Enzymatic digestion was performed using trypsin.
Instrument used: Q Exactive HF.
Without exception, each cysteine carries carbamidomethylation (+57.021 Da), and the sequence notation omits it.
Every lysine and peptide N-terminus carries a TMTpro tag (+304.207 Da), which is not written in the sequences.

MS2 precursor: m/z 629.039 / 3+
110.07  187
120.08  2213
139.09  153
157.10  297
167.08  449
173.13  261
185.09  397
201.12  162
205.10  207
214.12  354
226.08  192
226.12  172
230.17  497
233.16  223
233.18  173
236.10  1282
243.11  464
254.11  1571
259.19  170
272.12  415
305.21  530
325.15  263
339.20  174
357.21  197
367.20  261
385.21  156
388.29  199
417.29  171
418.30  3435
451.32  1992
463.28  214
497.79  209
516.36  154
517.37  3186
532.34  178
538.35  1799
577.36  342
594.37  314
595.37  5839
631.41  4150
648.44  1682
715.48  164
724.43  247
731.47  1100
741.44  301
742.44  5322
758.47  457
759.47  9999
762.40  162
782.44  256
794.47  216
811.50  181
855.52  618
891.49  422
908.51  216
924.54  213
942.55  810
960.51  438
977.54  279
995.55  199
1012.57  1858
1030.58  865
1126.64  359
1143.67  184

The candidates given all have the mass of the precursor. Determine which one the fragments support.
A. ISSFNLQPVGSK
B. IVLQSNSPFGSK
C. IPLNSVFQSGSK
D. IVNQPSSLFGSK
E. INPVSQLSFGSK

Best fit: D

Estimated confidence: high
Fragment matches: 451.32 is y1 +K | 538.35 is y2 +S | 595.37 is y3 +G | 742.44 is y4 +F | 855.52 is y5 +L | 942.55 is y6 +S | 1126.64 is y8 +PS | 418.30 is b1 +I | 517.37 is b2 +V | 631.41 is b3 +N | 759.47 is b4 +Q | 1030.58 is b7 +PSS | 1143.67 is b8 +L | 577.36 is y3-H2O | 724.43 is y4-H2O | 924.54 is y6-H2O | 1012.57 is b7-H2O | 731.47 is a4 | 157.10 is int(PS-CO) | 167.08 is int(PS-H2O) | 173.13 is int(SL-CO) | 185.09 is int(PS) | 201.12 is int(SL) | 205.10 is int(FG) | 214.12 is int(VN) | 226.12 is int(QP) | 243.11 is int(NQ) | 254.11 is int(PSS-H2O) | 272.12 is int(PSS) | 385.21 is int(PSSL) | 120.08 is immonium F | 305.21 is intact tag